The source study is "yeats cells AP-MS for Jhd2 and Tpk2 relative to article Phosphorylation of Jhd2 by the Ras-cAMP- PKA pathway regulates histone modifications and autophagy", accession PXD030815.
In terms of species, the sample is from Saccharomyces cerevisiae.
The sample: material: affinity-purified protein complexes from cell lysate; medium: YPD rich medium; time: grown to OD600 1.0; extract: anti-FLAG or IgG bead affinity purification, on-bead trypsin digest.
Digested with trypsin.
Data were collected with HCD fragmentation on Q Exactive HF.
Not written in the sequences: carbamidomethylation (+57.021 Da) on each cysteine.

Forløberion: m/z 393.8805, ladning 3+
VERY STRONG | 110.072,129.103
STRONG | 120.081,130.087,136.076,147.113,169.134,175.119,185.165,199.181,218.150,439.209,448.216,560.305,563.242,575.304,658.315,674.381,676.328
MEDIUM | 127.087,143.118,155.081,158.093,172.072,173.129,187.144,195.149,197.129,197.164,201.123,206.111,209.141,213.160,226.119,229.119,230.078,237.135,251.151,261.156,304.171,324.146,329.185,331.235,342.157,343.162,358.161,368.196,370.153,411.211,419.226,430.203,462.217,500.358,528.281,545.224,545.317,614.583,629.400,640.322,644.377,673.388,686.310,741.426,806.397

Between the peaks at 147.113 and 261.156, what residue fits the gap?
A gap of 114.043 fits asparagine (N), residue mass 114.043.

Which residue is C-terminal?
K, that is, lysine.

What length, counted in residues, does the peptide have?
It has 11 residues.

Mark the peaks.
147.113 y1, 261.156 y2, 644.377 y6, 741.426 y7, 155.081 b2, 439.209 b4, 806.397 b8, 129.103 y1-H2O, 130.087 y1-NH3, 528.281 y5-NH3, 127.087 a2, 411.211 a4, 342.157 internal-GFH, 368.196 internal-PVNG, 110.072 immonium H, 120.081 immonium F

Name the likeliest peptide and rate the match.
PGFHPVNGLNK
Estimated confidence: 99%

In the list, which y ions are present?
y1, y2, y6 and y7.

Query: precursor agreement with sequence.
Calc. m/z 393.8805, error 0.0 ppm.